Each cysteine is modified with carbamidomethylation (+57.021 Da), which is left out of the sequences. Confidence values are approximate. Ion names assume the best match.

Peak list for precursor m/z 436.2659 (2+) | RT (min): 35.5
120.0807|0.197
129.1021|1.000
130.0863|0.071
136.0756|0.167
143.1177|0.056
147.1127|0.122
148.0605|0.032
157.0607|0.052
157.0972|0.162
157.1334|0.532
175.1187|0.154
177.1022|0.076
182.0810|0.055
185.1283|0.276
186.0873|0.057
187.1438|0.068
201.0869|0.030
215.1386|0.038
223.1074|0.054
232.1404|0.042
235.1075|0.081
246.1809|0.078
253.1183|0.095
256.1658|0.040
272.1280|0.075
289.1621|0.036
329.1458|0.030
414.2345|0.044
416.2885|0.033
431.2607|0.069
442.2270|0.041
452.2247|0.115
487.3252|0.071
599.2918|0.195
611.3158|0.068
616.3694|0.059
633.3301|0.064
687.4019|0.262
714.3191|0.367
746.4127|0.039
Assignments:
ion	m/z
y_1+ +K	147.1127
y_2+ +V	246.1809
y_4+ +GL	416.2885
y_5+ +A	487.3252
y_6+ +E	616.3694
y_7+ +A	687.4019
b_2+ +AL	185.1283
b_3+ +A	256.1658
y_1-H2O+	129.1021
y_1-NH3+	130.0863
a_2+	157.1334
int(AEAG)	329.1458
Matches:
#1 ALAEAGLVK, probability 99%
Modifications: none; Molecular formula: C39H70N10O12; Theoretical neutral mass: 870.5175 Da; Explained intensity: 50%; Backbone bonds with an ion: 6 of 8; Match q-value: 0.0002; Source protein: Fe2+/Zn2+ uptake regulation protein (Ferpe_0518, H9UAW3); Measured neutral mass: 870.517 Da; Residues the ladder does not order: A1-L2, G6-L7

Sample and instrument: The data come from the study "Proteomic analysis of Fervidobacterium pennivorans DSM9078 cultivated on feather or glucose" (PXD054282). The sample comes from Fervidobacterium pennivorans DSM 9078. Sample conditions: strain: DSM 9078; genome: CP003260. Digestion enzyme: trypsin. Acquired on Orbitrap Exploris 480.